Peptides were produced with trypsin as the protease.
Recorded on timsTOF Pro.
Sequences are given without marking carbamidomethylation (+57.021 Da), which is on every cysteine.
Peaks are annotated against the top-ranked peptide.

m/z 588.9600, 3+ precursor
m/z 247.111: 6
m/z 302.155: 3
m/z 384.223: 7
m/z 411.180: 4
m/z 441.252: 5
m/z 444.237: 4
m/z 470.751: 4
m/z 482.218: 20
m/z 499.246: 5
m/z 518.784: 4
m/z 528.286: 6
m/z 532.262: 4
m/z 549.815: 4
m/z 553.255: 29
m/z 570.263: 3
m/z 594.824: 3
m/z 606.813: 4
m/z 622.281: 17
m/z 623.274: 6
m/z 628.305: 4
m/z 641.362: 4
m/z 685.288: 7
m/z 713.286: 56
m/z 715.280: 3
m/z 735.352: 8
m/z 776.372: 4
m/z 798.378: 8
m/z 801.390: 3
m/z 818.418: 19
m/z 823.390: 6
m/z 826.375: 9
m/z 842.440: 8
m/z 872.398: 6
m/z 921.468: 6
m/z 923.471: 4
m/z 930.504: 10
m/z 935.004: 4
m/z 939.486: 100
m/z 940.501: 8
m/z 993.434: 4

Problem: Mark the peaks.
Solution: 441.252 -> y3 +FFK | 528.286 -> y4 +S | 641.362 -> y5 +I | 842.440 -> y7 +SN | 939.486 -> y8 +P | 606.813 -> y10 2+ +CI | 411.180 -> b3 +HIC | 482.218 -> b4 +A | 553.255 -> b5 +A | 713.286 -> b6 +C | 826.375 -> b7 +I | 921.468 -> y8-H2O | 685.288 -> a6 | 798.378 -> a7

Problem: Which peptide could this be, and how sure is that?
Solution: HICAACIPSNISFFK, 0.99

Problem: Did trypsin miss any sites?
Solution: None.

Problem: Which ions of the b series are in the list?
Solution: b3, b4, b5, b6 and b7.

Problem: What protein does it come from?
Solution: Sulphur transport domain-containing protein (SAMN05444388_102453, A0A1M5JBU0), residues 43 to 57.